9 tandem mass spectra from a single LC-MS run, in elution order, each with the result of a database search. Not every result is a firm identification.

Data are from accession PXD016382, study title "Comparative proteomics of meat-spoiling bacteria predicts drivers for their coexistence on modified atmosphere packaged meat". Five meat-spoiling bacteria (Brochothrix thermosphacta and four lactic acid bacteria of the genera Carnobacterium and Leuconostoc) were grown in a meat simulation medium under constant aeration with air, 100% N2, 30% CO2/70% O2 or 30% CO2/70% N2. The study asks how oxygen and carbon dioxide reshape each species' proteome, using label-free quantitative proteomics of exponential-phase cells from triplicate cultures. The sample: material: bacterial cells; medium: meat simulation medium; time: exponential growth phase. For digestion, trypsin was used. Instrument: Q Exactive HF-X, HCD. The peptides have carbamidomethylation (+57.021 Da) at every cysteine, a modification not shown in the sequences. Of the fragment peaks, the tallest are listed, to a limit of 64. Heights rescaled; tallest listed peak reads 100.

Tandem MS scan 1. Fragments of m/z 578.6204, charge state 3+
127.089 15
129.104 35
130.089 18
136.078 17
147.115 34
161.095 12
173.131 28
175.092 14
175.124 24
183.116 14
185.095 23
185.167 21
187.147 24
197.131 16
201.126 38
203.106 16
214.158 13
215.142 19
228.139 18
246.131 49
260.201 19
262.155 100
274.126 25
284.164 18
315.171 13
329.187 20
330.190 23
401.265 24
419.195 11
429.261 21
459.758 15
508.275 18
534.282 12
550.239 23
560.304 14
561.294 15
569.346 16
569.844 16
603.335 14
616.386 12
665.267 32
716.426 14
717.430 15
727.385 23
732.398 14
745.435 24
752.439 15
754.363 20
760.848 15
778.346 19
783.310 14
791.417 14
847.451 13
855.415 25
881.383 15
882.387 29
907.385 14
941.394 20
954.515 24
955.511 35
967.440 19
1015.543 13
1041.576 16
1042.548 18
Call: IVDRNEVEIDMEDR via the M+1 peak
Match confidence: 90%
Also possible: none
Elemental formula: C70H117N21O28S
Matched intensity: 13%
Taxon: Carnobacterium divergens
Order taken from the database: I1-V2, D3-E6, V7-E8, E12-D13
Peak annotations: 175.124 y1, 419.195 y3, 550.239 y4, 665.267 y5, 778.346 y6, 760.848 y12(2+), 727.385 b6, 185.167 a2

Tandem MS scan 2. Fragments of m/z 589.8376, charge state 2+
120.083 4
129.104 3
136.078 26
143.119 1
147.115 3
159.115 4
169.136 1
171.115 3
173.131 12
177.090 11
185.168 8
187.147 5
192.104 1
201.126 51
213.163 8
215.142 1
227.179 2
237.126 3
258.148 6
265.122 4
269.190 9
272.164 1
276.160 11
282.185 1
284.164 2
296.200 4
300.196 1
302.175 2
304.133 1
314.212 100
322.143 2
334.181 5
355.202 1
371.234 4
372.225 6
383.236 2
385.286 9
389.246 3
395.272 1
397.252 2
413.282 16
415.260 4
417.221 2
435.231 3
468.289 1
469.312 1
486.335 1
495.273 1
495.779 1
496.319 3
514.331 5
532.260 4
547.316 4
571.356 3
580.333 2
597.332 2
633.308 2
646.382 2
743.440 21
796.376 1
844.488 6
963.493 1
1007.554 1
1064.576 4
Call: LGYTPVSALEK via the M+1 peak
Match confidence: 99%
Also possible: none
Elemental formula: C54H88N12O17
Matched intensity: 31%
Order taken from the database: S7-A8
Peak annotations: 147.115 y1, 276.160 y2, 389.246 y3, 547.316 y5, 646.382 y6, 743.440 y7, 372.225 y7(2+), 844.488 y8, 1007.554 y9, 1064.576 y10, 171.115 b2, 334.181 b3, 435.231 b4, 129.104 y1-18, 258.148 y2-18, 371.234 y3-18, 495.273 y9-18(2+), 417.221 b4-18, 143.119 a2, 580.333 prec-18(2+), 272.164 internal SAL, 284.164 internal PVS, 304.133 internal GYT-18, 322.143 internal GYT, 355.202 internal PVSA, 468.289 internal PVSAL, 597.332 internal PVSALE, 136.078 immonium Y, 495.779 y9-18(2+) iso1

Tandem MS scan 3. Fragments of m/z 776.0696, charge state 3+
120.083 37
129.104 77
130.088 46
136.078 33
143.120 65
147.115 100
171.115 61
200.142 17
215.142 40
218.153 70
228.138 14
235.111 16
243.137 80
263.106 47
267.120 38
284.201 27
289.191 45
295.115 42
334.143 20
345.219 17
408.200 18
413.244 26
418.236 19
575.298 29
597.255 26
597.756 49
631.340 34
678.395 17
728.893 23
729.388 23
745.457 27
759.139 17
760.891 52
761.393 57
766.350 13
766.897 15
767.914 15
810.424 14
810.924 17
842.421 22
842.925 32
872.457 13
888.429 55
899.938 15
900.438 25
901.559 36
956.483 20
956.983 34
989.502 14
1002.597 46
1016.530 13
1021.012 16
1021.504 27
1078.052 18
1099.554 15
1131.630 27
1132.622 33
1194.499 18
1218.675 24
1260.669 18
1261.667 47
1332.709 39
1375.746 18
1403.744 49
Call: AVIELDYPFIM(+15.99)KPTDSQGQR via the M+2 peak
Match confidence: 85%
Also possible: none
Elemental formula: C103H162N26O33S
Matched intensity: 35%
Taxon: Carnobacterium divergens
Order taken from the database: A1-V2, P8-M11, P13-D15, S16-R20
Peak annotations: 575.298 y5, 888.429 y8, 1016.530 y9, 760.891 y13(2+), 842.421 y14(2+), 899.938 y15(2+), 956.483 y16(2+), 1021.012 y17(2+), 171.115 b2, 284.201 b3, 413.244 b4, 728.893 y13-64(2+), 810.424 y14-64(2+), 143.120 a2, 408.200 internal YPF, 120.083 immonium F, 136.078 immonium Y, 729.388 y13-64(2+) iso1, 761.393 y13(2+) iso1, 810.924 y14-64(2+) iso1, 842.925 y14(2+) iso1, 900.438 y15(2+) iso1, 956.983 y16(2+) iso1

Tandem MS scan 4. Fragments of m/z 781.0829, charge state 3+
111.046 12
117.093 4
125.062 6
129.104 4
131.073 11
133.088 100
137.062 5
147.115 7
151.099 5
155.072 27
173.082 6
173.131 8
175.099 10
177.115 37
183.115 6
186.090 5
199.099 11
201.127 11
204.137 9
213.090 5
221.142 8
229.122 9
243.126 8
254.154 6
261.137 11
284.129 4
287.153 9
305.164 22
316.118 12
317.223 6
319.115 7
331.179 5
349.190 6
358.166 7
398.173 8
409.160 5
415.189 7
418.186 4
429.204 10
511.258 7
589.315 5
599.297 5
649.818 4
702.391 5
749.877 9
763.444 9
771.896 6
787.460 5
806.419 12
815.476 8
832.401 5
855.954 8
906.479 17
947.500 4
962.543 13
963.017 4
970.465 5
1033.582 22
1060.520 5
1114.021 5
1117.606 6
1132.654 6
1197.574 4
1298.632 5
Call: ETANLTVISITHDINEAASANR via the M+1 peak
Match confidence: 90%
Also possible: none
Elemental formula: C97H162N30O37
Matched intensity: 18%
Taxon: Carnobacterium divergens
Order taken from the database: E1-N4, S9-I10, D13-I14, N15-E16, S19-R22
Peak annotations: 589.315 y6, 832.401 y8, 1060.520 y10, 1197.574 y11, 599.297 y11(2+), 1298.632 y12, 649.818 y12(2+), 749.877 y14(2+), 806.419 y15(2+), 855.954 y16(2+), 906.479 y17(2+), 963.017 y18(2+), 947.500 b18(2+), 213.090 b2-18, 284.129 b3-18, 398.173 b4-18, 511.258 b5-18

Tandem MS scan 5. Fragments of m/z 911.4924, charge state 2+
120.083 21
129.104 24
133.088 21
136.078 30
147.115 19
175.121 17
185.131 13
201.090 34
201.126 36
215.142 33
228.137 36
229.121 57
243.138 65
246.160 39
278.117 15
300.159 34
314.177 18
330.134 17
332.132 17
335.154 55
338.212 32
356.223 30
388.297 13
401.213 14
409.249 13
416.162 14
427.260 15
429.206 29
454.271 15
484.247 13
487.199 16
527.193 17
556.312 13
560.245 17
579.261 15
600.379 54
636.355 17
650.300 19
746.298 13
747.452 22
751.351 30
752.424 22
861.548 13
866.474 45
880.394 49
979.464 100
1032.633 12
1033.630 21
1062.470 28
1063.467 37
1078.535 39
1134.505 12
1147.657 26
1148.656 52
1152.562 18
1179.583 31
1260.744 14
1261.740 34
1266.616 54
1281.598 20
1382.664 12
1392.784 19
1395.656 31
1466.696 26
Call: VEAEMIDTALFPDLKK via the M+2 peak
Match confidence: 99%
Also possible: none
Elemental formula: C82H134N18O26S
Matched intensity: 28%
Order taken from the database: V1-E2, T8-L10, P12-D13, L14-K15
Peak annotations: 147.115 y1, 388.297 y3, 600.379 y5, 747.452 y6, 1032.633 y9, 1147.657 y10, 1260.744 y11, 229.121 b2, 300.159 b3, 429.206 b4, 560.245 b5, 129.104 y1-18, 201.126 a2, 120.083 immonium F, 1033.630 y9 iso1, 1148.656 y10 iso1, 1261.740 y11 iso1

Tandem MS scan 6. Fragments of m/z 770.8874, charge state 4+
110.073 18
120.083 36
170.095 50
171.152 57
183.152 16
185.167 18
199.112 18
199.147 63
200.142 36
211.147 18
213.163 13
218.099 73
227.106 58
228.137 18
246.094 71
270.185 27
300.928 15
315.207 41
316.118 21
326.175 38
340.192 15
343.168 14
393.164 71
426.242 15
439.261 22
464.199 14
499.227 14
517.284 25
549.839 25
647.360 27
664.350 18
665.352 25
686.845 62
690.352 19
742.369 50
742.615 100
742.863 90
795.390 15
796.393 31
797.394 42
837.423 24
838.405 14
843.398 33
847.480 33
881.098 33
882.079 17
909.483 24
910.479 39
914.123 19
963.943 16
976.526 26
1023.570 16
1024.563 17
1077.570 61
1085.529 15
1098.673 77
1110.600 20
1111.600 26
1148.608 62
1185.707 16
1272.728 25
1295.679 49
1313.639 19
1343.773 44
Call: IPEVLSCAGLLHDMGNPPFGHFGEESIR via the M+1 peak
Match confidence: 80%
Also possible: IPEVLACAGLLHDM(+15.99)GNPPFGHFGEESIR via the M+1 peak (prob. 5%)
Peak annotations (best match): 690.352 y6, 837.423 y7, 686.845 y12(2+), 963.943 y17(2+), 843.398 y23(3+), 881.098 y24(3+), 914.123 y25(3+), 742.369 y27(4+), 211.147 b2, 340.192 b3, 439.261 b4, 183.152 a2, 110.073 immonium H, 120.083 immonium F, 742.615 y27(4+) iso1, 742.863 y27(4+) iso2

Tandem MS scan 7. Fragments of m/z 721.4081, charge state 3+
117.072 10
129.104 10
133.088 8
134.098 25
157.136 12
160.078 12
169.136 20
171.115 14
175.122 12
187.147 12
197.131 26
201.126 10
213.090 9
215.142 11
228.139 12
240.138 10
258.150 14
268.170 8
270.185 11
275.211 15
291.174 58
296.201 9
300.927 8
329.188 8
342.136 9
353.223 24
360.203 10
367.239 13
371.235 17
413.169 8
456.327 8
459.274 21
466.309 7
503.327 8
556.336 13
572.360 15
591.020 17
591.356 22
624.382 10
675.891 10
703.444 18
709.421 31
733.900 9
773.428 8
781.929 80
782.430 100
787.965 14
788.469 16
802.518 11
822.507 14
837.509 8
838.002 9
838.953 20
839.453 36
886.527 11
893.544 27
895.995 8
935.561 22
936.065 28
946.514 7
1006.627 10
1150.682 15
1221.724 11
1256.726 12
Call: LGVTLNPDEAGSIALHIVNAR via the M+2 peak
Match confidence: 50%
Also possible: LGVTLN(+0.98)PDEAGSIALHIVNAR via the M+1 peak (prob. 45%)
Peak annotations (best match): 175.122 y1, 360.203 y3, 459.274 y4, 572.360 y5, 709.421 y6, 822.507 y7, 893.544 y8, 1006.627 y9, 1150.682 y11, 1221.724 y12, 675.891 y13(2+), 781.929 y15(2+), 838.953 y16(2+), 171.115 b2, 270.185 b3, 371.235 b4, 353.223 b4-18, 466.309 b5-18, 240.138 internal GVT-18, 258.150 internal GVT, 329.188 internal TLN, 342.136 internal PDE, 413.169 internal PDEA, 782.430 y15(2+) iso1, 839.453 y16(2+) iso1

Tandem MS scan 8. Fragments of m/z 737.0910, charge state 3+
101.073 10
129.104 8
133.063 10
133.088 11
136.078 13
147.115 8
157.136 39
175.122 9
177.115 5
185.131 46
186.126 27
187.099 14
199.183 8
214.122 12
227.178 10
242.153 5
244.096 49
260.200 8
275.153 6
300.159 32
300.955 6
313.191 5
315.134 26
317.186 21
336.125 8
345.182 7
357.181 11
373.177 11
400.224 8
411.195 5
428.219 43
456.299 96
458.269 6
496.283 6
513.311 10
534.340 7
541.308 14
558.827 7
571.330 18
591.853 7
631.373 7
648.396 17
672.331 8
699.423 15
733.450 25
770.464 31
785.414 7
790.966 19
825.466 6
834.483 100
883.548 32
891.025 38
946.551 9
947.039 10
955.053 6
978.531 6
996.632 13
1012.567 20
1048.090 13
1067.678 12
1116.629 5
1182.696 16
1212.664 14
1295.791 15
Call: IADQISDGILDAILAKDPLAR via the M+1 peak
Match confidence: 99%
Also possible: none
Elemental formula: C97H166N26O32
Matched intensity: 77%
Taxon: Carnobacterium divergens
Order taken from the database: G8-I9, P18-A20
Peak annotations: 175.122 y1, 456.299 y4, 571.330 y5, 699.423 y6, 770.464 y7, 883.548 y8, 996.632 y9, 1067.678 y10, 534.340 y10(2+), 1182.696 y11, 591.853 y11(2+), 1295.791 y12, 648.396 y12(2+), 733.450 y14(2+), 790.966 y15(2+), 834.483 y16(2+), 891.025 y17(2+), 955.053 y18(2+), 1012.567 y19(2+), 1048.090 y20(2+), 185.131 b2, 300.159 b3, 428.219 b4, 541.308 b5, 946.551 y18-17(2+), 411.195 b4-17, 157.136 a2, 400.224 a4, 513.311 a5, 199.183 internal IL-28, 227.178 internal IL, 242.153 internal QI, 244.096 internal DQ, 315.134 internal ADQ, 357.181 internal DQI, 373.177 internal ISDG, 101.073 immonium Q

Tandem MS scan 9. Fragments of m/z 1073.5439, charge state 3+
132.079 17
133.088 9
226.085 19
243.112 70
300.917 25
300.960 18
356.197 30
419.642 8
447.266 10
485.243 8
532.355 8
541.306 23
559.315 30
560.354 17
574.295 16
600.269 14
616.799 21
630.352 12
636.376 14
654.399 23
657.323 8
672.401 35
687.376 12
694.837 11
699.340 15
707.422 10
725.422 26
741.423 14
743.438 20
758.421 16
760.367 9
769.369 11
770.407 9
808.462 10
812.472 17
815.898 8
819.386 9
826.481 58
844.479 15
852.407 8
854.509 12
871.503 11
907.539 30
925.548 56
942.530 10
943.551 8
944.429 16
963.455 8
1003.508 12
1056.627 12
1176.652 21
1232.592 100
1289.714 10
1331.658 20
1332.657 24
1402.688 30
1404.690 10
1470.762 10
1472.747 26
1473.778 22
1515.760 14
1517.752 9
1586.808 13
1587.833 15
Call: NQLEDVGGMPYLAELAIAVPTAANMEHYAK via the M+2 peak
Match confidence: 90%
Also possible: none
Elemental formula: C142H222N36O45S2
Matched intensity: 35%
Order taken from the database: N1-Q2, G7-M9, P10-L15, A16-I17, P20-A22, A23-K30
Peak annotations: 963.455 y8, 1232.592 y11, 616.799 y11(2+), 1331.658 y12, 1402.688 y13, 1586.808 y15, 243.112 b2, 356.197 b3, 485.243 b4, 600.269 b5, 699.340 b6, 944.429 b9, 657.323 y12-18(2+), 226.085 b2-17, 574.295 internal PYLAE, 687.376 internal PYLAEL, 1332.657 y12 iso1